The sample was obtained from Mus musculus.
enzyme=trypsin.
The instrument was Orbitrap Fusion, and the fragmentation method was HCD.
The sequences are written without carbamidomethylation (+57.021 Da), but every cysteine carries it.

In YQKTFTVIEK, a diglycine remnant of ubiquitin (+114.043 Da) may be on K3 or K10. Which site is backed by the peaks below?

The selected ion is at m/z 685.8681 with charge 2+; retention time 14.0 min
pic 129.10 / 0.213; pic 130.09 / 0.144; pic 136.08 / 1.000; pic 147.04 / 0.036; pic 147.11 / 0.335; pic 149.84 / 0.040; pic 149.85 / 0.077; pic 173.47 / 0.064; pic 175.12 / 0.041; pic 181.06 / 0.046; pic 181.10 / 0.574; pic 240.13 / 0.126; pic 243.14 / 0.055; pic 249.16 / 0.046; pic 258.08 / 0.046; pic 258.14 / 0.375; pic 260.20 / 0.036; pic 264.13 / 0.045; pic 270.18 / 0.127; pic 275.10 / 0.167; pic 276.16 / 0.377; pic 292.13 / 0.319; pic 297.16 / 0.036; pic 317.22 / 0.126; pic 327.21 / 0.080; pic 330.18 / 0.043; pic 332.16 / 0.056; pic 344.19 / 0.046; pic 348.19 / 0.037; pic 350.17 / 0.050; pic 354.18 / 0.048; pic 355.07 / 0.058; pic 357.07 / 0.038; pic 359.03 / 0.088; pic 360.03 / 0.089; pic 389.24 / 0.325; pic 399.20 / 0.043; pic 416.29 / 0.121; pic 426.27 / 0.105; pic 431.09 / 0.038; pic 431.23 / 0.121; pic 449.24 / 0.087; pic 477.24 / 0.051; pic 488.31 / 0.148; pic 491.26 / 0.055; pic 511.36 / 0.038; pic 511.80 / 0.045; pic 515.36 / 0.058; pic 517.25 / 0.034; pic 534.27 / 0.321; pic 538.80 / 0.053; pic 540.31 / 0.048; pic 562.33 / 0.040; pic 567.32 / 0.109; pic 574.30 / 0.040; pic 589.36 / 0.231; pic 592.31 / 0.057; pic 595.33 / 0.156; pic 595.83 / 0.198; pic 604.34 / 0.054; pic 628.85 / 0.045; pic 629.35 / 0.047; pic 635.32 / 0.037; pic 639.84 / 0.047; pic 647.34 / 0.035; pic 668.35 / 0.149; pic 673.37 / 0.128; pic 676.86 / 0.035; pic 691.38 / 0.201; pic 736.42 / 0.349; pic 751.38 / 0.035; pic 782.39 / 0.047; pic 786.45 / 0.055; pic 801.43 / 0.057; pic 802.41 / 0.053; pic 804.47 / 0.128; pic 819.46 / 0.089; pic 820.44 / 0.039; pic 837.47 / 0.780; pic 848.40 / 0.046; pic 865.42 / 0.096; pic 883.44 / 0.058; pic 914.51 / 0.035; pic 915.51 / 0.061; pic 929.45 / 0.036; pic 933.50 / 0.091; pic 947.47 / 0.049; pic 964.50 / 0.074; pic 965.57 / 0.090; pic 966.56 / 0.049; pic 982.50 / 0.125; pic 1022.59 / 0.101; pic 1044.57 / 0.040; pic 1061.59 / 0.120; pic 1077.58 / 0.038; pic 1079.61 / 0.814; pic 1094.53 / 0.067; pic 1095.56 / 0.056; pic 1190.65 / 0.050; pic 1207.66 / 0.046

With the modification at K3, the peptide reads YQK(gg)TFTVIEK. Localization to K3 is in line with y2 at 276.16, y6 at 736.42 and y7 at 837.47; localization to K10 is not.

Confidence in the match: 0.99
Assignments: 136.08 imm Y, 1079.61 y8, 837.47 y7, 276.16 y2, 258.14 y2-H2O, 736.42 y6, 147.11 y1, 389.24 y3, 534.27 b3, 292.13 b2, 589.36 y5, 129.10 y1-H2O, 595.83 y9-NH3 2+, 275.10 b2-NH3, 595.33 y9-H2O 2+, 488.31 y4, 130.09 y1-NH3, 982.50 b7, 1061.59 y8-H2O, 865.42 b6-H2O, 819.46 y7-H2O, 449.24 int TFTV, 964.50 b7-H2O, 883.44 b6, 592.31 int K(gg)TFT, 332.16 int TFT-H2O, 491.26 int K(gg)TF, 243.14 int IE, 604.34 y9 2+, 1190.65 y9-NH3, 350.17 int TFT, 540.31 y8 2+, 782.39 b5, 344.19 int K(gg)T, 1207.66 y9, 264.13 a2, 330.18 int FTV-H2O, 820.44 y7-NH3, 1077.58 b8-H2O, 635.32 b4, 348.19 int FTV, 676.86 p-H2O 2+